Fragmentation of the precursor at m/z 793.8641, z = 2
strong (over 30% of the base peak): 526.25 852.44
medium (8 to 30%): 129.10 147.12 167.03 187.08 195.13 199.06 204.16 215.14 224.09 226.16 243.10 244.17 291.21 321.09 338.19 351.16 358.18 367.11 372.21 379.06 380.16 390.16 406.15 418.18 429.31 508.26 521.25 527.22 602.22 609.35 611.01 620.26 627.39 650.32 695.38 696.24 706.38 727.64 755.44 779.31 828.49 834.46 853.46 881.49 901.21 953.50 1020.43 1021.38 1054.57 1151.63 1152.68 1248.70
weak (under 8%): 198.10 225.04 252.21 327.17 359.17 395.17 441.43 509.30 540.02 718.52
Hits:
1) NGPS[+79.9663]PTTPQTPGPQK [99%]
PTMs: phosphorylation on S4; Cleavages seen: 10 of 14; Source protein: Centrosomal protein of 170 kDa protein B (Cep170b, Q80U49); Protein positions: 962-976; Taxon: Mus musculus; Precursor neutral mass: 1585.714 Da; Order not fixed by the main ion series: N1-S4, P13-Q14
Peak labels:
147.12: y1
372.21: y3
429.31: y4
526.25: y5
627.39: y6
755.44: y7
852.44: y8
953.50: y9
1054.57: y10
1151.63: y11
129.10: y1-H2O
508.26: y5-H2O
609.35: y6-H2O
834.46: y8-H2O
611.01: y12-H3PO4^2
252.21: b3-NH3
338.19: b4-H3PO4
418.18: b4-H2O
527.22: y5 isotope
853.46: y8 isotope
1152.68: y11 isotope

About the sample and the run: Biological source: Mus musculus. Instrument used: Orbitrap Fusion Lumos. Fragments were measured at unit resolution, so match them within 0.5 m/z.